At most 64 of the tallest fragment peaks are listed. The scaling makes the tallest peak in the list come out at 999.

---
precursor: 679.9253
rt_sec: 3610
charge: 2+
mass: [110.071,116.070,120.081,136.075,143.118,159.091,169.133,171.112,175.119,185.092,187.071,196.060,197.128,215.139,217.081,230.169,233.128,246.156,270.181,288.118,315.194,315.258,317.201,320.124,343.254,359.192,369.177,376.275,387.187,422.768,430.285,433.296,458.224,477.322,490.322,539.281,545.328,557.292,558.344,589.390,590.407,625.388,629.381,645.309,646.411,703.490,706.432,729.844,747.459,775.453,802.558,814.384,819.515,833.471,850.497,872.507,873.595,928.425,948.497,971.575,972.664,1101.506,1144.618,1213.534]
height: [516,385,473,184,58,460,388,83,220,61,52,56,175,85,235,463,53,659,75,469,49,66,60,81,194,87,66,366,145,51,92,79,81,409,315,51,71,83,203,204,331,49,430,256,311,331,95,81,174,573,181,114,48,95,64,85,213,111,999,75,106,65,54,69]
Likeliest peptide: SEAVVAVLLTK(+229.16)
Confidence: secure, 99%
Other possibilities: n/a
Mass error: -1.7 ppm; Share of listed intensity explained: 28%; Backbone bonds with an ion: 9 of 10; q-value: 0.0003; From protein: Fatty acid synthase (Fasn, P19096); Residues: 225-235; Species: Mus musculus; Measured neutral mass: 1357.836 Da
Fragment annotation: 376.275 (y1), 477.322 (y2), 590.407 (y3), 703.490 (y4), 802.558 (y5), 873.595 (y6), 972.664 (y7), 217.081 (b2), 288.118 (b3), 387.187 (b4), 557.292 (b6), 369.177 (b4-H2O), 539.281 (b6-H2O), 359.192 (a4), 270.181 (internal-AVV), 230.169 (intact tag)

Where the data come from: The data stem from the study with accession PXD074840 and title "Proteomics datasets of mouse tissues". Sample source (organism): Mus musculus. Experimental condition: strain: C57BL/6N; sex: male and female mixed in TMT set. enzyme=trypsin. Tandem mass spectra were obtained on Orbitrap Exploris 240 by means of HCD fragmentation.